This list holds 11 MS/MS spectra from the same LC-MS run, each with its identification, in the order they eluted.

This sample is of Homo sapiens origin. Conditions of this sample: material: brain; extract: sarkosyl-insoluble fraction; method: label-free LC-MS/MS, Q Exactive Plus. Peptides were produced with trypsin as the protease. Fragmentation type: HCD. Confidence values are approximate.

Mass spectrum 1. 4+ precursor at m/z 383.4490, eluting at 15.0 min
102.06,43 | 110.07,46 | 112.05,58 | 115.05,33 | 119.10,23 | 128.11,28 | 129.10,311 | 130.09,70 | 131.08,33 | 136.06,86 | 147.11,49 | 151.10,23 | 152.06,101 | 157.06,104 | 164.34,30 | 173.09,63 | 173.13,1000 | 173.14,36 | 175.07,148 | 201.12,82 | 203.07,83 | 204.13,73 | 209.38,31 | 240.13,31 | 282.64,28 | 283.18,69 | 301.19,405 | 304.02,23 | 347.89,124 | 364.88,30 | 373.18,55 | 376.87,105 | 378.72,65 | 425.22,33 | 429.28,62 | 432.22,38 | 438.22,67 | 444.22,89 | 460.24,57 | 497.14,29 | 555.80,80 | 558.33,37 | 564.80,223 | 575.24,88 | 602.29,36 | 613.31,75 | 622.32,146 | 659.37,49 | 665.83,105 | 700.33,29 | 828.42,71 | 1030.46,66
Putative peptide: SLSDSREPTEKPGK
Match probability: 0.99
Modified residues: none; Taxon: Homo sapiens; Residues whose order the peaks leave open: S1-L2, S5-E7
Fragment matches:
- y1, 147.11
- y2, 204.13
- y3, 301.19
- y3^2, 151.10
- y4, 429.28
- y5, 558.33
- y6, 659.37
- y7^2, 378.72
- y10^2, 564.80
- y10^3, 376.87
- y11^2, 622.32
- y12^2, 665.83
- y12^3, 444.22
- b2, 201.12
- y1-18, 129.10
- y1-17, 130.09
- y3-18, 283.18
- y10-18^2, 555.80
- y11-18^2, 613.31
- a2, 173.13
- int(SD-28), 175.07
- int(SD), 203.07
- int(SRE), 373.18
- imm(E), 102.06

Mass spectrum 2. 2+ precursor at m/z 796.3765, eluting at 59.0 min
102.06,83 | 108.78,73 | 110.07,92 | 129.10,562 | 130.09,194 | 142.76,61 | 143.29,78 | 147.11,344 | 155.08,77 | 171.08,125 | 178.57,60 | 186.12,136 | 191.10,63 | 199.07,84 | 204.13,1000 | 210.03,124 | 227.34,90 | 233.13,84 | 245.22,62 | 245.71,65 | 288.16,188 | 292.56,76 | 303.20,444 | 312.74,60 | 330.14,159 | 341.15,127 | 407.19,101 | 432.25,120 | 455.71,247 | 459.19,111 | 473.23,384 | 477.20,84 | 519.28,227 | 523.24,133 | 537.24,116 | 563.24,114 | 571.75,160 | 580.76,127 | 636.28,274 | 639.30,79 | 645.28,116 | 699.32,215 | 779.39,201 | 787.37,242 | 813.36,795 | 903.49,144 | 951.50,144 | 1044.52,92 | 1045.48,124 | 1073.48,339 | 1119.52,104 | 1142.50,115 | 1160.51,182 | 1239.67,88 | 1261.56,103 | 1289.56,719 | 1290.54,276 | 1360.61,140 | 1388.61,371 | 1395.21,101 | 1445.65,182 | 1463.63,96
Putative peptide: RGQMPENPYSEVGK
Match probability: 0.99
Modified residues: none; Taxon: Homo sapiens; Residues whose order the peaks leave open: R1-M4, P5-E6
Fragment matches:
- y1, 147.11
- y2, 204.13
- y3, 303.20
- y4, 432.25
- y5, 519.28
- y7, 779.39
- y10, 1119.52
- b4, 473.23
- b6, 699.32
- b7, 813.36
- b7^2, 407.19
- b8^2, 455.71
- b9, 1073.48
- b9^2, 537.24
- b10, 1160.51
- b10^2, 580.76
- b11, 1289.56
- b11^2, 645.28
- b12, 1388.61
- b13, 1445.65
- y1-18, 129.10
- y1-17, 130.09
- y2-18, 186.12
- y12-18, 1360.61
- b10-18, 1142.50
- b10-18^2, 571.75
- b11-18^2, 636.28
- a11, 1261.56
- prec-18^2, 787.37
- int(PEN), 341.15
- int(PYSE), 477.20
- imm(E), 102.06

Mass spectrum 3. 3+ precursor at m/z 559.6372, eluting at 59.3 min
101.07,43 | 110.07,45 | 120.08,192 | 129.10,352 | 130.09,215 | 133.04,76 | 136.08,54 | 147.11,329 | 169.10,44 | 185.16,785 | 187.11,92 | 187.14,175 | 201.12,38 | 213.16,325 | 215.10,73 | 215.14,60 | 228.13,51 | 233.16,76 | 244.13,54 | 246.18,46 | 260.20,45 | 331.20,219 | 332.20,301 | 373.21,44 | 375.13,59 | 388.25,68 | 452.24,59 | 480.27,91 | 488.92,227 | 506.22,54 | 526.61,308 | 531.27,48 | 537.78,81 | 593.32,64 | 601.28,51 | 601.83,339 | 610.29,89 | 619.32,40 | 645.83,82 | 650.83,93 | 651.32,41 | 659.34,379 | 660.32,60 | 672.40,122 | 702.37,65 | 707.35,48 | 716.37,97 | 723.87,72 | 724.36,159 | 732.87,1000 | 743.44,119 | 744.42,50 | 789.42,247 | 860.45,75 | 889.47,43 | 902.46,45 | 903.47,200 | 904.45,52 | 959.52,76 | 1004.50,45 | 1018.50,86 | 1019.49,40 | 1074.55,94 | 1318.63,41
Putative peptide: VLFDKDVNERNTVK
Match probability: 0.99
Modified residues: none; Taxon: Homo sapiens; Residues whose order the peaks leave open: N8-T12
Fragment matches:
- y1, 147.11
- y2, 246.18
- y7, 860.45
- y8, 959.52
- y8^2, 480.27
- y9, 1074.55
- y9^2, 537.78
- y10^2, 601.83
- y11^2, 659.34
- y12^2, 732.87
- y12^3, 488.92
- y13^2, 789.42
- y13^3, 526.61
- b2, 213.16
- b12^2, 716.37
- y1-18, 129.10
- y1-17, 130.09
- y10-17^2, 593.32
- y11-17^2, 650.83
- y12-18^2, 723.87
- y12-17^2, 724.36
- b12-18^2, 707.35
- a2, 185.16
- int(DV-28), 187.11
- int(TV), 201.12
- int(DV), 215.10
- int(DK), 244.13
- int(FDKD), 506.22
- imm(F), 120.08

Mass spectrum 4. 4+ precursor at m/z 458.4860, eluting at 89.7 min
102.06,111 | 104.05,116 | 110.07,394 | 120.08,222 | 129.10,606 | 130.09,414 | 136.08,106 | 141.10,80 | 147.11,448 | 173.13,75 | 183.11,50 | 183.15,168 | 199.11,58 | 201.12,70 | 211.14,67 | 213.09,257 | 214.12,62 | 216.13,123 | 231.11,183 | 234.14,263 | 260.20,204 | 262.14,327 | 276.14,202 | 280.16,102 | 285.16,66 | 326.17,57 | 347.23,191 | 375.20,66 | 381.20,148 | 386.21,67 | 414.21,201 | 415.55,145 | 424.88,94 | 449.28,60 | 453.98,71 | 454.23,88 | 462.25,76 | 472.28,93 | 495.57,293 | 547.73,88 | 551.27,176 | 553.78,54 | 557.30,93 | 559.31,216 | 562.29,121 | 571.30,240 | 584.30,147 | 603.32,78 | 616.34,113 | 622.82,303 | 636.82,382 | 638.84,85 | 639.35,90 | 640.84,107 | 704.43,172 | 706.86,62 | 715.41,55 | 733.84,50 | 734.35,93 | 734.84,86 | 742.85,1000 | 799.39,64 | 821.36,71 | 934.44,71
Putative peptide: RQEHLSRFSMPDLSK
Match probability: 0.99
Modified residues: none; Taxon: Homo sapiens; Residues whose order the peaks leave open: R1-Q2, S6-S9
Fragment matches:
- y1, 147.11
- y2, 234.14
- y3, 347.23
- y4, 462.25
- y5, 559.31
- y5^2, 280.16
- y10^2, 584.30
- y11^2, 640.84
- b2, 285.16
- b3, 414.21
- b4, 551.27
- b4^2, 276.14
- b9^2, 571.30
- b9^3, 381.20
- b10^2, 636.82
- b10^3, 424.88
- b12^2, 742.85
- b12^3, 495.57
- y1-18, 129.10
- y1-17, 130.09
- y2-18, 216.13
- a3, 386.21
- prec-18^4, 453.98
- prec-17^4, 454.23
- int(LS-28), 173.13
- int(LS-18), 183.11
- int(LS), 201.12
- int(PD), 213.09
- int(PDL), 326.17
- imm(E), 102.06
- imm(M), 104.05
- imm(H), 110.07
- imm(F), 120.08

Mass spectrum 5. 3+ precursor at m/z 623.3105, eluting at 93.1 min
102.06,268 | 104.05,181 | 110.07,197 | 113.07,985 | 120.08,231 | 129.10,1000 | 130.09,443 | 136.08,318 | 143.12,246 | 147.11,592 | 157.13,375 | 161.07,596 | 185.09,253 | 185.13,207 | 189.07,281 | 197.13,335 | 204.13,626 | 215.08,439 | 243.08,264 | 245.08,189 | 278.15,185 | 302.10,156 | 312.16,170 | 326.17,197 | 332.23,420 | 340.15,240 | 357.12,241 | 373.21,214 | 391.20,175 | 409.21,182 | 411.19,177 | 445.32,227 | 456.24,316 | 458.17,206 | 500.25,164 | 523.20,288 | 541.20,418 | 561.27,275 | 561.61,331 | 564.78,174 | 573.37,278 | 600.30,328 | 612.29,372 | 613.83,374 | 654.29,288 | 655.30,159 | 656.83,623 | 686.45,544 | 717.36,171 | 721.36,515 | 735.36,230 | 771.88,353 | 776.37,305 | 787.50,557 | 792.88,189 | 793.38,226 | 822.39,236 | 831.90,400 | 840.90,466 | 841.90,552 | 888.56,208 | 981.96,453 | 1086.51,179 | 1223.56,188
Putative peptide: [-17.0265]-QITTELAEHRSYPPDK
Match probability: 0.99
Modified residues: cyclisation to pyroglutamate on the N-terminus; Taxon: Homo sapiens; Residues whose order the peaks leave open: Q1-I2, H9-Y12, P13-D15
Fragment matches:
- y1, 147.11
- y4, 456.24
- y8^2, 500.25
- y9^2, 564.78
- y10^2, 600.30
- y11^2, 656.83
- y12^2, 721.36
- y13^2, 771.88
- y14^2, 822.39
- b3, 326.17
- y1-18, 129.10
- y1-17, 130.09
- b4-18, 409.21
- a2, 197.13
- imm(E), 102.06
- imm(H), 110.07
- imm(Y), 136.08

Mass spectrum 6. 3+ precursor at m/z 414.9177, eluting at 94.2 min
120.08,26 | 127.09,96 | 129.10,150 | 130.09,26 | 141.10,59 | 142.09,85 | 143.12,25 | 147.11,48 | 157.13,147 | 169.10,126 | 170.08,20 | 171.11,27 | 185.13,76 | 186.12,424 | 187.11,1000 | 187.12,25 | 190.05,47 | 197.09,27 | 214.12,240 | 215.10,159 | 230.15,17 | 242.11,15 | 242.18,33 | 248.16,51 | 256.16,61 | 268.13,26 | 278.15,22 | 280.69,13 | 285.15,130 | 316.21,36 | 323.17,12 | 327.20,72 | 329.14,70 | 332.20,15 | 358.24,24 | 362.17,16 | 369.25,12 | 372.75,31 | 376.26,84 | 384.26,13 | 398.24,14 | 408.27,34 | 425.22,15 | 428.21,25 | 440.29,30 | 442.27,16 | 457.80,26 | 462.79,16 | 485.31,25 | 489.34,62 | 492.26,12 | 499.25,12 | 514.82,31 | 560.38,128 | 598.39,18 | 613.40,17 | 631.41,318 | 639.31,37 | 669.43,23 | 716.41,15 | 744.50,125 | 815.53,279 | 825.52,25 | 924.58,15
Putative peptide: DVNVAIAAIKTK
Match probability: 0.99
Modified residues: none; Taxon: Homo sapiens; Residues whose order the peaks leave open: D1-V2
Fragment matches:
- y1, 147.11
- y2, 248.16
- y3, 376.26
- y4, 489.34
- y5, 560.38
- y5^2, 280.69
- y6, 631.41
- y6^2, 316.21
- y7, 744.50
- y7^2, 372.75
- y8, 815.53
- y8^2, 408.27
- y9^2, 457.80
- y10^2, 514.82
- b2, 215.10
- b3, 329.14
- b4, 428.21
- b5, 499.25
- y1-18, 129.10
- y1-17, 130.09
- y2-18, 230.15
- y3-18, 358.24
- y6-18, 613.40
- b2-18, 197.09
- a2, 187.11
- int(VA-28), 143.12
- int(AI-28), 157.13
- int(VA), 171.11
- int(AI), 185.13
- int(VN-28), 186.12
- int(VN), 214.12
- int(IK), 242.18
- int(AIA), 256.16
- int(NVA), 285.15
- int(AIAA), 327.20
- int(IAAI), 369.25
- int(AAIK), 384.26
- int(NVAI), 398.24

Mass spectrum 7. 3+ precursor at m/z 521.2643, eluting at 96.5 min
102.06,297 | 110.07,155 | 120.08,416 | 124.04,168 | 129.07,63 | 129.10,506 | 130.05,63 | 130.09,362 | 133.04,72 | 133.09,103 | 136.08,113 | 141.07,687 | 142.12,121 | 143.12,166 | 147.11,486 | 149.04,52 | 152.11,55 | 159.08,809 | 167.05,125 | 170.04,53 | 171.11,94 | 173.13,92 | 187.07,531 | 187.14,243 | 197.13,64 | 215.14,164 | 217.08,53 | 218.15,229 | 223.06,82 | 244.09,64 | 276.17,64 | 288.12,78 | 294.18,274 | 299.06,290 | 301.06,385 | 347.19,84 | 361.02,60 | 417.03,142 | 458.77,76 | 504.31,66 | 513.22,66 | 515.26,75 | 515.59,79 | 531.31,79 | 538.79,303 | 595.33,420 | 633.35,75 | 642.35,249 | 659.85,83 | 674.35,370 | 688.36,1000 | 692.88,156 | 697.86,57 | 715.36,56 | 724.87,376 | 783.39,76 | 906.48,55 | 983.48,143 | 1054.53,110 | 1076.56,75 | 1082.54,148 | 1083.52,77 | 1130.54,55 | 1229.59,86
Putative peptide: GEGEIC[+57.0215]VRGPNVFK
Match probability: 0.99
Modified residues: carbamidomethylation on C6; Taxon: Homo sapiens; Residues whose order the peaks leave open: G1-E2, V7-N11
Fragment matches:
- y1, 147.11
- y2, 294.18
- y3^2, 197.13
- y8^2, 458.77
- y9, 1076.56
- y9^2, 538.79
- y10^2, 595.33
- y11^2, 659.85
- y12^2, 688.36
- b2, 187.07
- b3, 244.09
- y1-18, 129.10
- y1-17, 130.09
- y2-18, 276.17
- a2, 159.08
- prec-18^3, 515.26
- prec-17^3, 515.59
- imm(E), 102.06
- imm(F), 120.08
- imm(C(cam)), 133.04

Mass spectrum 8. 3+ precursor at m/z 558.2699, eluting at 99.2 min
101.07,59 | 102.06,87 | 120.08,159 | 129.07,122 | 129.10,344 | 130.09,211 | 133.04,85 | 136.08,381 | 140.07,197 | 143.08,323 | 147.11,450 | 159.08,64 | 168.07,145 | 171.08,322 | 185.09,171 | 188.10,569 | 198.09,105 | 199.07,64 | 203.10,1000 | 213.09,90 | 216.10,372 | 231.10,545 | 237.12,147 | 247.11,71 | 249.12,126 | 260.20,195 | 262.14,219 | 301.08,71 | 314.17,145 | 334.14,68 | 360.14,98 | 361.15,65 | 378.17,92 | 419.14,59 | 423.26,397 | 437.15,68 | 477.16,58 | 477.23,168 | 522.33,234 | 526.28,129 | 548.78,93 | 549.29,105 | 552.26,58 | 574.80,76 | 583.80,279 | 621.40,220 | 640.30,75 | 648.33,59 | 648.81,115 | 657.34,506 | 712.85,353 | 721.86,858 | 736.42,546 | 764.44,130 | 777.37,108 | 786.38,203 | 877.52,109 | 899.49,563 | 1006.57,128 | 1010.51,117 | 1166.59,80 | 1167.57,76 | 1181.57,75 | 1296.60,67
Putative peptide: TEEFC[+57.0215]EIFRAKDK
Match probability: 0.99
Modified residues: carbamidomethylation on C5; Taxon: Homo sapiens; Residues whose order the peaks leave open: F8-K11
Fragment matches:
- y1, 147.11
- y2, 262.14
- y6, 764.44
- y7, 877.52
- y8, 1006.57
- y9, 1166.59
- y9^2, 583.80
- y10^2, 657.34
- y11^2, 721.86
- y12^2, 786.38
- b2, 231.10
- b3, 360.14
- y1-18, 129.10
- y1-17, 130.09
- y9-18^2, 574.80
- y10-18^2, 648.33
- y11-18^2, 712.85
- y12-18^2, 777.37
- b2-18, 213.09
- a2, 203.10
- prec-18^3, 552.26
- int(EFC[+57.0215]-18), 419.14
- int(EFC[+57.0215]), 437.15
- imm(E), 102.06
- imm(F), 120.08
- imm(C(cam)), 133.04
Probably mixed in: NTYDVVYLK (2+, m/z 557.79): b2 216.10, y2 260.20, y3 423.26, y4 522.33, y5 621.40, y6 736.42, y7 899.49

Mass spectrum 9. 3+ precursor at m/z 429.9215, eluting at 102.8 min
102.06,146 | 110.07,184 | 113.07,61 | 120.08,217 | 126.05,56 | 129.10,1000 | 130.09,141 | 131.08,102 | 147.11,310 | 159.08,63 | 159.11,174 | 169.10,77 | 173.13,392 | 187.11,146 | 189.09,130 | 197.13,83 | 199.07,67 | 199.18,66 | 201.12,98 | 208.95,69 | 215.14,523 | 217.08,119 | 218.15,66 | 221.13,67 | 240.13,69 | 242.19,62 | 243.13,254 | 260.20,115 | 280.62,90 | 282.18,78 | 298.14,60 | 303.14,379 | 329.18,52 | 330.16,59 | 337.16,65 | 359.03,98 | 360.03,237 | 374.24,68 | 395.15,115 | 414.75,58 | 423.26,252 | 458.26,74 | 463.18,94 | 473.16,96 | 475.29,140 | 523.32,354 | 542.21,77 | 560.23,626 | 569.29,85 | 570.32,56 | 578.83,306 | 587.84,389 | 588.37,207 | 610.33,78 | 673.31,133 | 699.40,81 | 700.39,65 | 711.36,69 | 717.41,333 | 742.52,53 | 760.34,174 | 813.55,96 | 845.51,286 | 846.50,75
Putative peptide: LESIKEITNLK
Match probability: 0.99
Modified residues: none; Taxon: Homo sapiens; Residues whose order the peaks leave open: none
Fragment matches:
- y1, 147.11
- y2, 260.20
- y3, 374.24
- y4, 475.29
- y5, 588.37
- y6, 717.41
- y7, 845.51
- y7^2, 423.26
- y9^2, 523.32
- y10^2, 587.84
- b2, 243.13
- b3, 330.16
- b6, 700.39
- y1-18, 129.10
- y1-17, 130.09
- y2-18, 242.19
- y4-17, 458.26
- y6-18, 699.40
- y7-17^2, 414.75
- y10-18^2, 578.83
- a2, 215.14
- int(ITN), 329.18
- imm(E), 102.06

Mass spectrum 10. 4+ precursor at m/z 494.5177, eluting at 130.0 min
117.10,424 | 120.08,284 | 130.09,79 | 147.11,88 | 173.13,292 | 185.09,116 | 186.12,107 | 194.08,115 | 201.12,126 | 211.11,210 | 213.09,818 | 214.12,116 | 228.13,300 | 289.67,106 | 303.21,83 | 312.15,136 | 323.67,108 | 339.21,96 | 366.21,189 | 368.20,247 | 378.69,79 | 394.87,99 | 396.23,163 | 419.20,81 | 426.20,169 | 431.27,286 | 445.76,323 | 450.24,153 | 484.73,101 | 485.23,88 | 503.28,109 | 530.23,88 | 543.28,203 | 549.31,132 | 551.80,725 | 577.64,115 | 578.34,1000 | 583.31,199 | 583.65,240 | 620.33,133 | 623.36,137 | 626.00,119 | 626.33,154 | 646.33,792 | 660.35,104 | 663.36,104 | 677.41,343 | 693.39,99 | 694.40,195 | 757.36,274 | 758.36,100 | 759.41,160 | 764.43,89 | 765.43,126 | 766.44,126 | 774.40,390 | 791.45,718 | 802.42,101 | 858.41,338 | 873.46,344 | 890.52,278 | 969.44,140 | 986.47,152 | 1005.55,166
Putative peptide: VQFRDLNPDVNVFQRK
Match probability: 0.99
Modified residues: none; Taxon: Homo sapiens; Residues whose order the peaks leave open: F3-D5
Fragment matches:
- y1, 147.11
- y2, 303.21
- y3, 431.27
- y4, 578.34
- y4^2, 289.67
- y5, 677.41
- y5^2, 339.21
- y6, 791.45
- y6^2, 396.23
- y7, 890.52
- y7^2, 445.76
- y8, 1005.55
- y8^2, 503.28
- y9^2, 551.80
- y9^3, 368.20
- y14^3, 583.31
- y15^3, 626.00
- b2, 228.13
- b5, 646.33
- b5^2, 323.67
- b6, 759.41
- b7, 873.46
- y1-17, 130.09
- b2-17, 211.11
- int(PD-28), 185.09
- int(VN-28), 186.12
- int(PD), 213.09
- int(VN), 214.12
- int(PDV), 312.15
- int(FRD), 419.20
- int(NPDV), 426.20
- imm(F), 120.08
- y14^3 iso1, 583.65
- y15^3 iso1, 626.33

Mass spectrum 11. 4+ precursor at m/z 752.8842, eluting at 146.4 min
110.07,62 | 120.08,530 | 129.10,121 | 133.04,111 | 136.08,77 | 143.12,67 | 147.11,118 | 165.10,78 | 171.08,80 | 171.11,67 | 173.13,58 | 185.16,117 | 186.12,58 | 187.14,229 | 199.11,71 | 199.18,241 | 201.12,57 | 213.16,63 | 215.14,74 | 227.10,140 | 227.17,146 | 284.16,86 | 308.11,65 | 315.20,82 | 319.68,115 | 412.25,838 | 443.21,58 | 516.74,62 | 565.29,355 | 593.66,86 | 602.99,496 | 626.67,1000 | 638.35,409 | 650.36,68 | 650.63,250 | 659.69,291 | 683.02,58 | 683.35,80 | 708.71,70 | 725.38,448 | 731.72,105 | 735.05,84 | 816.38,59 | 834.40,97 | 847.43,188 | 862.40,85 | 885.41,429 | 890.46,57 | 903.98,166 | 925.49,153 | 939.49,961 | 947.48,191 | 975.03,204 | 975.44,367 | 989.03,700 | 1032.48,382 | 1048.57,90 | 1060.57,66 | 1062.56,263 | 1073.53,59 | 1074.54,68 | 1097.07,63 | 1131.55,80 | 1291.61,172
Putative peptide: GTRALEATTEHIRQELAVFC[+57.0215]SPEPPAK
Match probability: 0.90
Modified residues: carbamidomethylation on C20; Taxon: Homo sapiens; Residues whose order the peaks leave open: G1-E15, P22-E23, P25-A26
Fragment matches:
- y1, 147.11
- y3, 315.20
- y4, 412.25
- y6, 638.35
- y6^2, 319.68
- y7, 725.38
- y8, 885.41
- y8^2, 443.21
- y9, 1032.48
- y9^2, 516.74
- y10, 1131.55
- b15^2, 847.43
- b15^3, 565.29
- b16^2, 903.98
- b16^3, 602.99
- b17^2, 939.49
- b17^3, 626.67
- b18^2, 989.03
- b18^3, 659.69
- b19^2, 1062.56
- b19^3, 708.71
- y1-18, 129.10
- y2-17, 201.12
- int(AV-28), 143.12
- int(AV), 171.11
- int(PE-28), 199.11
- int(PE), 227.10
- int(FC[+57.0215]), 308.11
- imm(H), 110.07
- imm(F), 120.08
- imm(C(cam)), 133.04